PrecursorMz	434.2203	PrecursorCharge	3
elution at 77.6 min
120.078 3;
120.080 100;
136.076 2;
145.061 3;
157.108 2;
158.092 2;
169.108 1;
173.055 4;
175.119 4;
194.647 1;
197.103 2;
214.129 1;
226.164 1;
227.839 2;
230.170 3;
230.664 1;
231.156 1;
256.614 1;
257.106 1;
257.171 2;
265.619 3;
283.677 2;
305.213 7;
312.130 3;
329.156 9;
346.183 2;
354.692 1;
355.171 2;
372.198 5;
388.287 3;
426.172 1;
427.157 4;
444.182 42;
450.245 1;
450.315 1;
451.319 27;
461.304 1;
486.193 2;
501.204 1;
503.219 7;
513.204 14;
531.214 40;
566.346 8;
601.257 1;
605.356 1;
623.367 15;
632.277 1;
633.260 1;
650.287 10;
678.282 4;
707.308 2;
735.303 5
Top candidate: RGDDSFGDK(+304.21) [confident]
Mods: a TMTpro tag on K9
Elemental formula: C48[13C]7H86N14[15N]2O20
Monoisotopic mass: 1299.6380 Da
Matched intensity: 86%
Bonds covered: 7 of 8
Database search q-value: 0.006
Protein: Eukaryotic translation initiation factor 4B (EIF4B, P23588)
Protein positions: 215-223
Organism: Homo sapiens
Stretches of unproven order: R1-G2
Assignments:
- 120.080: imm F
- 145.061: GD-CO internal
- 173.055: GD internal
- 197.103: b2-NH3
- 214.129: b2
- 226.164: y1++
- 257.106: b5-H2O++
- 283.677: y2++
- 305.213: tag ion
- 312.130: b3-NH3
- 329.156: b3
- 426.172: b4-H2O
- 427.157: b4-NH3
- 444.182: b4
- 451.319: y1
- 503.219: a5
- 513.204: b5-H2O
- 531.214: b5
- 566.346: y2
- 605.356: y3-H2O
- 623.367: y3
- 650.287: a6
- 678.282: b6
- 707.308: a7
- 735.303: b7

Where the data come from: Taxonomy: Homo sapiens. Recorded for this sample: method: TMTpro 18-plex, Orbitrap HCD MS2. Proteins were cut into peptides with trypsin. Fragmentation: HCD.